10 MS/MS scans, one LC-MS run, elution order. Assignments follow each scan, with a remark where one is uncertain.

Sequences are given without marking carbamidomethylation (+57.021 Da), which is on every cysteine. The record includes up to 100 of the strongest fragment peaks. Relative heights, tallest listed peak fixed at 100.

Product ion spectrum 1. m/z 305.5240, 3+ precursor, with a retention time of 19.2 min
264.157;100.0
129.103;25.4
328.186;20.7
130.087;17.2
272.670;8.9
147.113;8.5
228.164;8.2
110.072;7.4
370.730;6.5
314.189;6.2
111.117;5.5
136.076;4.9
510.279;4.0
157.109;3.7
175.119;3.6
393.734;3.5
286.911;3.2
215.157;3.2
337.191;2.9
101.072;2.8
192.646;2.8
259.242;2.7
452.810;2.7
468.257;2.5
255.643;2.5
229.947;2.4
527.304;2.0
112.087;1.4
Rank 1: RRVDQLK
Conf.: 0.95
Fragment assignments:
101.072  immonium Q
112.087  immonium R-NH3
129.103  y1-H2O
130.087  y1-NH3
147.113  y1
157.109  b2++
255.643  b4-NH3++
264.157  b4++
328.186  b5++
510.279  b4-NH3
527.304  b4

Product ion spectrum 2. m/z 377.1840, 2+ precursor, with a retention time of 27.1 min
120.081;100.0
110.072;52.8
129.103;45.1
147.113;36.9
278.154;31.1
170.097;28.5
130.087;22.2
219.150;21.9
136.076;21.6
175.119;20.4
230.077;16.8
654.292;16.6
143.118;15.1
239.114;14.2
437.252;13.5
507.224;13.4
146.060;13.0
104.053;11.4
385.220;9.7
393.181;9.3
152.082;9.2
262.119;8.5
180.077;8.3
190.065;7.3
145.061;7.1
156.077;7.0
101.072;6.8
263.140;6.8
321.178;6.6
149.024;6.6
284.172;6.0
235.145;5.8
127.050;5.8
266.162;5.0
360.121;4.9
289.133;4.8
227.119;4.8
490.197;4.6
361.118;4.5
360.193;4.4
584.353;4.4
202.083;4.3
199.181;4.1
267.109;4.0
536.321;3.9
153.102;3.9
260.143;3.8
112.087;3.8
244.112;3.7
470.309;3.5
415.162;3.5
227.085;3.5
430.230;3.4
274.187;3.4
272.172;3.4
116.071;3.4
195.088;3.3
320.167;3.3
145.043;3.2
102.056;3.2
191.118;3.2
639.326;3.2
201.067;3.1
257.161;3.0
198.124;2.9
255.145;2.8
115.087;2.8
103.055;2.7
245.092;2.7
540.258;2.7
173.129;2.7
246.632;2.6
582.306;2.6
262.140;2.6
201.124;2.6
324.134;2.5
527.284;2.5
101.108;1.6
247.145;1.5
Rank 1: not identified

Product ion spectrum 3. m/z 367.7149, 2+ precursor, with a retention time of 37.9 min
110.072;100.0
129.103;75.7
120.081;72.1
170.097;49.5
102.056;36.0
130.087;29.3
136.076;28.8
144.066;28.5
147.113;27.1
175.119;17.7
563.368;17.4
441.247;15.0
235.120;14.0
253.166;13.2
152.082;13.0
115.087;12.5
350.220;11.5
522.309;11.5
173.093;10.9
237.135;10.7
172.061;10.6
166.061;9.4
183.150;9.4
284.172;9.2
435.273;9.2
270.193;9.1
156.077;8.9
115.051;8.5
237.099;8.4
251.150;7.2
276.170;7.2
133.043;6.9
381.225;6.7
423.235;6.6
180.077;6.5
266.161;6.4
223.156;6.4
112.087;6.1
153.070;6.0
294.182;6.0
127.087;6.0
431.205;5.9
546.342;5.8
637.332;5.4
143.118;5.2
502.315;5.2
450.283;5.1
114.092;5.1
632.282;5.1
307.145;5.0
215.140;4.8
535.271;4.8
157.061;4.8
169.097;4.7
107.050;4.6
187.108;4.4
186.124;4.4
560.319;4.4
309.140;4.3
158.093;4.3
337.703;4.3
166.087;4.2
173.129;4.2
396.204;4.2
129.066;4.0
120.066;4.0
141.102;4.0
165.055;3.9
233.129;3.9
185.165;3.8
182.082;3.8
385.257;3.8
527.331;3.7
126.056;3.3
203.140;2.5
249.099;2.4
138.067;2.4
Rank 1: not identified

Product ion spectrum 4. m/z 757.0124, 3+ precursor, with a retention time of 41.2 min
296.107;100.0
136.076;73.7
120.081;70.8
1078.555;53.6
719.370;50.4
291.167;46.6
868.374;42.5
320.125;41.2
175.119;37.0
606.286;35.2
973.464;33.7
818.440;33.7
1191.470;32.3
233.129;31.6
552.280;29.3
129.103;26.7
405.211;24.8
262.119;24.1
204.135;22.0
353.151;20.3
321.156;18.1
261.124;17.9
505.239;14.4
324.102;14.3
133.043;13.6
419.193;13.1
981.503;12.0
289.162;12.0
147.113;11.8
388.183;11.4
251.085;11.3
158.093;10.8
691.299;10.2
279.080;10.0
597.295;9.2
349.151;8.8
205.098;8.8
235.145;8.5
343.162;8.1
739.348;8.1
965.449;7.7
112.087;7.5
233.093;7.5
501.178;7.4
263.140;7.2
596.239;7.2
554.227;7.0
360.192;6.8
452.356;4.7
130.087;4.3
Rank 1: CYPRNPCQDPYVLTSENR
Conf.: 0.99
Fragment assignments:
112.087  immonium R-NH3
133.043  a1
136.076  immonium Y
158.093  y1-NH3
175.119  y1
233.129  int. YP-CO
235.145  int. YV-CO
261.124  int. YP
263.140  int. YV
289.162  y2
296.107  a2
324.102  b2
360.192  y6++
501.178  int. PCQD
505.239  y4
596.239  b9++
597.295  y10++
606.286  y5
691.299  b5
719.370  y6
818.440  y7
973.464  y16++
981.503  y8
1078.555  y9
1191.470  b9

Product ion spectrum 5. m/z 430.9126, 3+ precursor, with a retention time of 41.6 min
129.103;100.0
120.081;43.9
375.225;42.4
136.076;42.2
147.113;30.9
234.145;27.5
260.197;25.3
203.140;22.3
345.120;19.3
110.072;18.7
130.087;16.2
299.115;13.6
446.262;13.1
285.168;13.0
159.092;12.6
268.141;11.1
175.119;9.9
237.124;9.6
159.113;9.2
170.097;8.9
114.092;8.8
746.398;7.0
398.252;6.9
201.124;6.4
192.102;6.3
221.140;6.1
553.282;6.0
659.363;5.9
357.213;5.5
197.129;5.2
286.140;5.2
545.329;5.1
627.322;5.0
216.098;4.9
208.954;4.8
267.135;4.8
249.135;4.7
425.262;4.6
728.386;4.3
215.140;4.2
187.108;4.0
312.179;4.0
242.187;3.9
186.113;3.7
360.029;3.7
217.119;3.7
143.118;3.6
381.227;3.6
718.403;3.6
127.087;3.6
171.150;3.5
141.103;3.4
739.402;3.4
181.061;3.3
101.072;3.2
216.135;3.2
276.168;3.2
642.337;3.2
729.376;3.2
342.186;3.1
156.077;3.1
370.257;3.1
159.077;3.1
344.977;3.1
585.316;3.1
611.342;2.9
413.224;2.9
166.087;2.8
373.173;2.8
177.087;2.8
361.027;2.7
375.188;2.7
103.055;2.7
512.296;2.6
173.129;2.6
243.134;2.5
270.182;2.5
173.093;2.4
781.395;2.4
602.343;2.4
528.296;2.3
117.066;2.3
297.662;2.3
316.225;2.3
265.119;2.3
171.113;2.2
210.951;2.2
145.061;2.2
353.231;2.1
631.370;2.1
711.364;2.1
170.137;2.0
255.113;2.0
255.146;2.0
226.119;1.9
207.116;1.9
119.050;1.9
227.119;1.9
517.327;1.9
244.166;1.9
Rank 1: QRIFGGSVADIK
Conf.: 0.99
Fragment assignments:
101.072  a1
120.081  immonium F
129.103  y1-H2O
130.087  y1-NH3
147.113  y1
242.187  y2-H2O
260.197  y2
268.141  b2-NH3
285.168  b2
286.140  int. VAD
357.213  y3-H2O
370.257  a3
373.173  int. SVAD
375.225  y3
381.227  b3-NH3
398.252  b3
446.262  y4
528.296  b4-NH3
585.316  b5-NH3
602.343  b5
631.370  a6
642.337  b6-NH3
659.363  b6
718.403  a7
728.386  b7-H2O
729.376  b7-NH3
746.398  b7

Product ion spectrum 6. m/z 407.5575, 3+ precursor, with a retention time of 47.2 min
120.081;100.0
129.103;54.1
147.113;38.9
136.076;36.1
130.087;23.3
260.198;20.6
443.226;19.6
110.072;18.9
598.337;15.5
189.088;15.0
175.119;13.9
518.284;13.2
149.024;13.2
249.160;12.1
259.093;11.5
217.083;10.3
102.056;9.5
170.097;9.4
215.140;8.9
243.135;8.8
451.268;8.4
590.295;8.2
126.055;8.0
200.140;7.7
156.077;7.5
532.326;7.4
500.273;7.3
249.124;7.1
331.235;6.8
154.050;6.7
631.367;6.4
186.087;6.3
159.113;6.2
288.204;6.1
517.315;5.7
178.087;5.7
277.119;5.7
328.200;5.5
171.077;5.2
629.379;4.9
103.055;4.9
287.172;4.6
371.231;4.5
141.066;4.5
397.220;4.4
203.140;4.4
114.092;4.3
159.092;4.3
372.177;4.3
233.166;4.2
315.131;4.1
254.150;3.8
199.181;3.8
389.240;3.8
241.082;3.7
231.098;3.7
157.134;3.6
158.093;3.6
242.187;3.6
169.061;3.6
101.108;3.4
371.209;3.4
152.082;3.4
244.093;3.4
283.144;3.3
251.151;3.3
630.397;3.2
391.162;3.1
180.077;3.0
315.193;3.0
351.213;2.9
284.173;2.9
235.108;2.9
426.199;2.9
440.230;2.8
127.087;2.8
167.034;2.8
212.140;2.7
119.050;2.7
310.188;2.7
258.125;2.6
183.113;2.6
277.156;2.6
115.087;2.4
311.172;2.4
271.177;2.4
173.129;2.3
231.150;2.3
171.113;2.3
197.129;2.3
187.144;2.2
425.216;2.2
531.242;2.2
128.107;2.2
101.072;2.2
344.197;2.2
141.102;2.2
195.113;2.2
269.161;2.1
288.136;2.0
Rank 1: KAQDFLEELK
Conf.: 0.99
Fragment assignments:
101.072  immonium Q
101.108  a1
102.056  immonium E
120.081  immonium F
129.103  y1-H2O
130.087  y1-NH3
147.113  y1
183.113  b2-NH3
200.140  b2
242.187  y2-H2O
260.198  y2
310.188  b3-H2O
311.172  b3-NH3
315.131  int. AQD
328.200  b3
371.231  y3-H2O
372.177  int. LEE
389.240  y3
391.162  int. QDF
425.216  b4-H2O
426.199  b4-NH3
443.226  b4
500.273  y4-H2O
518.284  y4
590.295  b5
631.367  y5

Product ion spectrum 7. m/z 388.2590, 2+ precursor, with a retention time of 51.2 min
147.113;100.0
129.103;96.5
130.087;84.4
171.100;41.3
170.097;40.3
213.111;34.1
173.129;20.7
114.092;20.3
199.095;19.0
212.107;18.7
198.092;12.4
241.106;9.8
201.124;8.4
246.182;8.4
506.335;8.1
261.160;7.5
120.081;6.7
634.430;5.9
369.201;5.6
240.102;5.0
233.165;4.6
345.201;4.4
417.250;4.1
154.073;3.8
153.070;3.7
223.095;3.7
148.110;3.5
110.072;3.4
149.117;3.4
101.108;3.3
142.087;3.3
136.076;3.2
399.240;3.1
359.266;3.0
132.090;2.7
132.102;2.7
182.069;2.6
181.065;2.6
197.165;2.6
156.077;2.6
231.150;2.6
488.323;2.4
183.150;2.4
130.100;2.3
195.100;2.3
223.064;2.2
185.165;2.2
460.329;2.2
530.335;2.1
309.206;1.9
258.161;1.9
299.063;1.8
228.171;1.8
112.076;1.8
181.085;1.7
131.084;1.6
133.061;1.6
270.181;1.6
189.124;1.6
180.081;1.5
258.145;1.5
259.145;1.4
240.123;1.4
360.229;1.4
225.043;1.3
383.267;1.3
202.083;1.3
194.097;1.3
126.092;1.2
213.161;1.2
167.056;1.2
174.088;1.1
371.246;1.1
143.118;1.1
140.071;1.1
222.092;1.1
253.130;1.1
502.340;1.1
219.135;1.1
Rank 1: IFVGLVK
Conf.: 0.95
Fragment assignments:
101.108  immonium K
120.081  immonium F
129.103  y1-H2O
130.087  y1-NH3
147.113  y1
228.171  y2-H2O
233.165  a2
246.182  y2
261.160  b2
270.181  int. VGL
359.266  y3
360.229  b3
399.240  b4-H2O
417.250  b4
502.340  a5
530.335  b5

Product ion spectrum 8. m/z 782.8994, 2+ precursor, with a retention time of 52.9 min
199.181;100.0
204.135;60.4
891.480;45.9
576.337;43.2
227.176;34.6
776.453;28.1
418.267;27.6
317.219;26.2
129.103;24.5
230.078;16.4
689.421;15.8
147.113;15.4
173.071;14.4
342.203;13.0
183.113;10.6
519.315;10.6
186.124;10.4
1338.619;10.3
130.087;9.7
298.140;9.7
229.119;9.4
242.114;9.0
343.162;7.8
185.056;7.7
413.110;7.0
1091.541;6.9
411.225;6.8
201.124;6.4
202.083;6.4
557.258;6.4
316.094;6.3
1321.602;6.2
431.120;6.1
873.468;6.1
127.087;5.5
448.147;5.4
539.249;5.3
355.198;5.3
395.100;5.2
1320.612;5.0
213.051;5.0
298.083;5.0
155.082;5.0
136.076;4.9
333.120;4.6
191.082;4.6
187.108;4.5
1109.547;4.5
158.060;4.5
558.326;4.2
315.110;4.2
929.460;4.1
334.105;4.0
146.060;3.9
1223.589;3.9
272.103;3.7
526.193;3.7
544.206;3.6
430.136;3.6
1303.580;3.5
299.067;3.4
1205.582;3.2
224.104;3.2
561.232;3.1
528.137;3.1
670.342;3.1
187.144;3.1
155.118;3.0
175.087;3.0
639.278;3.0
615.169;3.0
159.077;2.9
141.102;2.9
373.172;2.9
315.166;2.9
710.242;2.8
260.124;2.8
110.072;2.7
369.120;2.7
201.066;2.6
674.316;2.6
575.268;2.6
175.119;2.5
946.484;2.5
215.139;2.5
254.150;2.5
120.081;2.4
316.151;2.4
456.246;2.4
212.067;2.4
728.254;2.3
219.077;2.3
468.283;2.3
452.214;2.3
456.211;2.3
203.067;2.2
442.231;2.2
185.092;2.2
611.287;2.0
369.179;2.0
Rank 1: unidentified

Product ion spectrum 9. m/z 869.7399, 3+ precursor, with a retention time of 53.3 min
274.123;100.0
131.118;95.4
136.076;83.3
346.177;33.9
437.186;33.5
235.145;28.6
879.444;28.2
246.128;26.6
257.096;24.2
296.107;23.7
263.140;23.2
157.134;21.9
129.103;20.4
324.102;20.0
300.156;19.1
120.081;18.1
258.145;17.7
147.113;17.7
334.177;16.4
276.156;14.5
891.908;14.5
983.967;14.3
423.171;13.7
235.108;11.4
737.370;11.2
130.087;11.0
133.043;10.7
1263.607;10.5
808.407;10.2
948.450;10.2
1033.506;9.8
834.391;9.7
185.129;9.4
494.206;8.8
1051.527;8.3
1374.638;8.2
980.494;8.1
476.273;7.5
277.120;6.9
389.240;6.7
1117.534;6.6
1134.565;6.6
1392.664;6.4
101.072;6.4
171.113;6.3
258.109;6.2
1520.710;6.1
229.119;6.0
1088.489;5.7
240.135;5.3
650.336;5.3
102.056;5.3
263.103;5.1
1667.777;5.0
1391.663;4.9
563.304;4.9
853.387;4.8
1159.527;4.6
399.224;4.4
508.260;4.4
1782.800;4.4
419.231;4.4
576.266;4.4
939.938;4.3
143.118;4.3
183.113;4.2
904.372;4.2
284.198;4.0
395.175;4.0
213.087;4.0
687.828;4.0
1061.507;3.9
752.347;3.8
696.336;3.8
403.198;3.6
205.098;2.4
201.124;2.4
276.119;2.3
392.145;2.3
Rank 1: unknown

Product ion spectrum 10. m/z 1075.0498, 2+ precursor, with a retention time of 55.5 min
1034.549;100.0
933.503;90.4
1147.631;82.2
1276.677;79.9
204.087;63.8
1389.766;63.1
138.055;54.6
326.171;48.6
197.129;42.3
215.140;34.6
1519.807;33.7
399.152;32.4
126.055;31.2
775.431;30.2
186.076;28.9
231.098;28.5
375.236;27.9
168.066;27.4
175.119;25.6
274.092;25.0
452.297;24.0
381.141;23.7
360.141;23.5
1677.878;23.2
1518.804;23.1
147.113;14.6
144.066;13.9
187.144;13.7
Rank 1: ITEEGTELELTGTGTIEVTR
Conf.: 0.99
Fragment assignments:
175.119  y1
187.144  a2
197.129  b2-H2O
215.140  b2
231.098  int. TE
326.171  b3-H2O
360.141  int. TEE
375.236  y3
775.431  y7
933.503  y9
1034.549  y10
1147.631  y11
1276.677  y12
1389.766  y13
1518.804  y14
1519.807  y14 13C

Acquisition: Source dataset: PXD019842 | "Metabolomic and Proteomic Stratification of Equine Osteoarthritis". Source organism: Equus caballus. Synovial fluid from horses with varying osteoarthritis severity was analysed by label-free proteomics, both native and after ProteoMiner depletion. The study aims to find protein markers that stratify osteoarthritis severity. The digesting enzyme was trypsin. The mass spectrometer was Q Exactive.